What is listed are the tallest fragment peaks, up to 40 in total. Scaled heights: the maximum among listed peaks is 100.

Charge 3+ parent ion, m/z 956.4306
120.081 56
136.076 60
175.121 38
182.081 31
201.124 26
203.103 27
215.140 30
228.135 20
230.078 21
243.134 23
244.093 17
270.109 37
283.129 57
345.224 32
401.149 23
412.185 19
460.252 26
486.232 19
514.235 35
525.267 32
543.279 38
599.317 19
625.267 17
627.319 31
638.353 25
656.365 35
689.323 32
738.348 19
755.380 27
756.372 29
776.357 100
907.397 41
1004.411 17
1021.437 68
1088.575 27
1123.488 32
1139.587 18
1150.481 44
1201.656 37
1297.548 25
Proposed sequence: IEPGDMLLQVNDMNFENMSNDDAVR (fairly confident)
Molecular formula: C118H187N33O44S3
Calculated mass: 2866.2572 Da
Explained intensity: 57%
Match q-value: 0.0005
Precursor neutral mass: 2866.270 Da
Order not fixed by the main ion series: I1-E2, P3-N14, N20-D21, A23-V24
Annotation:
120.081 56 immonium F
136.076 60 ?
175.121 38 y1+
182.081 31 ?
201.124 26 ?
203.103 27 ?
215.140 30 a2+
228.135 20 internal QV
230.078 21 internal ND
243.134 23 b2+
244.093 17 internal EN
270.109 37 internal PGD
283.129 57 ?
345.224 32 y3+
401.149 23 internal PGDM
412.185 19 ?
460.252 26 y4+
486.232 19 ?
514.235 35 internal PGDML
525.267 32 ?
543.279 38 ?
599.317 19 ?
625.267 17 b6-H2O+
627.319 31 internal PGDMLL
638.353 25 ?
656.365 35 ?
689.323 32 y6+
738.348 19 b7-H2O+
755.380 27 ?
756.372 29 ?
776.357 100 y7+
907.397 41 y8+
1004.411 17 y9-NH3+
1021.437 68 y9+
1088.575 27 ?
1123.488 32 ?
1139.587 18 ?
1150.481 44 y10+
1201.656 37 ?
1297.548 25 y11+

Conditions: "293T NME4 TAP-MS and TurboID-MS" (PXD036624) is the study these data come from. The sample is from Homo sapiens. The sample: strain: HEK293T; material: cells; treatment: bait: NME4. Protein digestion was performed with trypsin. Fragmentation: HCD; instrument: Q Exactive HF.